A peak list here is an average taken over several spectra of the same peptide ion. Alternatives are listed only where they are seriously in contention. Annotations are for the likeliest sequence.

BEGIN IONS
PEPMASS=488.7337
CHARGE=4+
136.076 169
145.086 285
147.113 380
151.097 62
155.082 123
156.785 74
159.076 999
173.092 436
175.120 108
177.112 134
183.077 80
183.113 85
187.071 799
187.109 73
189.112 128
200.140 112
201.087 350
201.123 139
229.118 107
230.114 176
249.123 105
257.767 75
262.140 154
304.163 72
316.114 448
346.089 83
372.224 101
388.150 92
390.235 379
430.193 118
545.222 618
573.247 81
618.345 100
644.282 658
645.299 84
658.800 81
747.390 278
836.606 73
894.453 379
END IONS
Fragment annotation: 147.113: y1 +K, 262.140: y2 +D, 390.235: y3 +K, 618.345: y5 +EV, 747.390: y6 +E, 894.453: y7 +F, 200.140: b2 +AK, 430.193: b4 +DD, 545.222: b5 +D, 644.282: b6 +V, 372.224: y3-H2O, 187.109: y3-NH3(2+), 183.113: b2-NH3, 316.114: int(DAE), 346.089: int(DDD)
Peptide: AKDDDVVDAEFEEVKDK
Certainty: very high, 99%
Formula: C83H130N20O34
Monoisotopic mass: 1950.9058 Da
Share of listed intensity explained: 45%
From protein: Chaperone protein DnaK (dnaK, P0A6Y8)
Residues: 621-637
Protein's organism: Escherichia coli
Order not fixed by the main ion series: A1-K2, V7-E10, E13-V14

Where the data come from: Sample from Escherichia coli. Precursor fragmentation: HCD.